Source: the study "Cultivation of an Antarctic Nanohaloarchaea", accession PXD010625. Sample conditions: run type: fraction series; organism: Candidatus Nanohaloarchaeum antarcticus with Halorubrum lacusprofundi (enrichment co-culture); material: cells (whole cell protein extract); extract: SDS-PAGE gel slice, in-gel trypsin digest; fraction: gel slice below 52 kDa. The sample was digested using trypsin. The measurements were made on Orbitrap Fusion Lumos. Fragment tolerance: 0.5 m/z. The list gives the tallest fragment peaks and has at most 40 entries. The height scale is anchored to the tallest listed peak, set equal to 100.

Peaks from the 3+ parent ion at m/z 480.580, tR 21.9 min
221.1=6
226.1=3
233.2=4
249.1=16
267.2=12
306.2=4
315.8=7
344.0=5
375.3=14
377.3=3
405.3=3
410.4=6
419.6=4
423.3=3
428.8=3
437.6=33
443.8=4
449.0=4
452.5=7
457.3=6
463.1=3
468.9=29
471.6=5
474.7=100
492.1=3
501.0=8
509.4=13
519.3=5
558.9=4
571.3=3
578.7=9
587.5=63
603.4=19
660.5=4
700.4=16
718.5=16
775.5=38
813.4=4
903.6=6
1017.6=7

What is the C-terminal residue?
The residue is arginine (R).

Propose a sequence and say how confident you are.
- EHGVNKGDEVSLR 0.99

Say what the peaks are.
parent-H2O+++ at 474.7; y11++ at 587.5; y7+ at 775.5; y12+++ at 437.6; y5+ at 603.4; y6-H2O+ at 700.4; b2-H2O+ at 249.1; y6+ at 718.5; y3+ at 375.3; y9++ at 509.4; b2+ at 267.2; y11-H2O++ or y11-NH3++ at 578.7; y9+ at 1017.6; y8++ at 452.5; b8-H2O++ at 410.4; y4-NH3+ at 457.3; y8+ at 903.6; b5-H2O+ at 519.3; y10++ at 558.9; b3-H2O+ at 306.2; b4-H2O+ at 405.3; b4+ at 423.3